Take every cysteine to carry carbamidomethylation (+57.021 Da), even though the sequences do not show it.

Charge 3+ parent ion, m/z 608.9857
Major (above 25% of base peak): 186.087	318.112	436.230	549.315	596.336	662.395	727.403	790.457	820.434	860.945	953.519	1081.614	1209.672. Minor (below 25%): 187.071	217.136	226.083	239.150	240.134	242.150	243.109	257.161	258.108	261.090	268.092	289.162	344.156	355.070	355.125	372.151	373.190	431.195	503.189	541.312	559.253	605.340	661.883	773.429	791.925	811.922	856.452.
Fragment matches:
289.162: y2 +NR
436.230: y3 +F
549.315: y4 +L
662.395: y5 +I
790.457: y6 +Q
953.519: y7 +Y
1081.614: y8 +K
541.312: y8 2+
1209.672: y9 +Q
605.340: y9 2+
661.883: y10 2+ +I
727.403: y11 2+ +M
791.925: y12 2+ +E
820.434: y13 2+ +G
186.087: b2 +NA
243.109: b3 +G
372.151: b4 +E
503.189: b5 +M
773.429: y6-NH3
811.922: y13-NH3 2+
226.083: b3-NH3
355.125: b4-NH3
344.156: a4
187.071: int(GE)
242.150: int(IQ)
257.161: int(QK)
258.108: int(AGE)
261.090: int(EM)
318.112: int(GEM)
373.190: int(MIQ)
431.195: int(GEMI)
Candidate sequences:
* NAGEMIQKYQILFNR: 0.99
Modifications: none; Formula: C81H129N23O23S; Calculated mass: 1823.9352 Da; Explained intensity: 87%; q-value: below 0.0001; Protein match: ATP synthase subunit gamma (CTHT_0057740, G0SCM3); Residues: 261-275; Taxon: Chaetomium thermophilum; Precursor neutral mass: 1823.935 Da; Stretches of unproven order: N1-A2, N14-R15

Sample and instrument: Species sampled: Thermochaetoides thermophila. Conditions of this sample: material: purified mitochondrial complex I. Digested with trypsin. The peptide ions were fragmented by HCD; the mass spectrometer was Orbitrap Fusion Lumos.